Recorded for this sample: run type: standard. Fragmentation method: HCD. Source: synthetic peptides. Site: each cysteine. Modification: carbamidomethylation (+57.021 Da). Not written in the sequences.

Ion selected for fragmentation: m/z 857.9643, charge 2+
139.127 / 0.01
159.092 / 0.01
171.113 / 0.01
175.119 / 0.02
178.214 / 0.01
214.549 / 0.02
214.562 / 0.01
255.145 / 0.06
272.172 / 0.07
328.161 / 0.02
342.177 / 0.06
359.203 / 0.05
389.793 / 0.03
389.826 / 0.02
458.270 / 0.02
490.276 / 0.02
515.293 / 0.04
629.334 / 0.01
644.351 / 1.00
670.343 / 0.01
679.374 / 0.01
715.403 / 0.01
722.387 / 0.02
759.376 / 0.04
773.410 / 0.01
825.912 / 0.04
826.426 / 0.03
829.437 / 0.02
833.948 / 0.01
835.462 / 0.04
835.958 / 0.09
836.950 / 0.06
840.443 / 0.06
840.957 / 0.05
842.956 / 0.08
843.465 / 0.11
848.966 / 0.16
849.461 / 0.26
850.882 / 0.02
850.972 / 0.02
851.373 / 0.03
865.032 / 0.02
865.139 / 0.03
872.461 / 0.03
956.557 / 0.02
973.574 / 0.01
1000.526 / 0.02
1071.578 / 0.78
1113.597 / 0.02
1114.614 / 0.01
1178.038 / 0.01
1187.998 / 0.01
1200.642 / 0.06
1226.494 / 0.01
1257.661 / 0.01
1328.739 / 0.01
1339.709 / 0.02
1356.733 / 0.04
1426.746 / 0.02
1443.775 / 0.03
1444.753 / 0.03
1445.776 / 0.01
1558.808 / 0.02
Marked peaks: 175.119 = y1; 272.172 = y2; 359.203 = y3; 458.270 = y4; 644.351 = y5; 759.376 = y6; 872.461 = y7; 1000.526 = y8; 1113.597 = y9; 1200.642 = y10; 171.113 = b2; 515.293 = b5; 715.403 = b7; 843.465 = b8; 956.557 = b9; 1071.578 = b10; 1257.661 = b11; 629.334 = b11^2; 1356.733 = b12; 1443.775 = b13; 722.387 = b13^2; 255.145 = y2-NH3; 342.177 = y3-NH3; 1339.709 = b12-NH3; 670.343 = b12-NH3^2; 1426.746 = b13-NH3; 1328.739 = a12; 848.966 = precursor-H2O^2; 849.461 = precursor-NH3^2; 159.092 = immonium W
Candidates, best first:
* GITSRSLQIDWVSPR: 0.99
Mods: none; Calculated mass: 1713.9162 Da; Error: -1.3 ppm; Share of listed intensity explained: 77%; Backbone bonds with an ion: 11 of 14; Neutral mass: 1713.914 Da; Order not shown by the fragments: G1-I2, T3-R5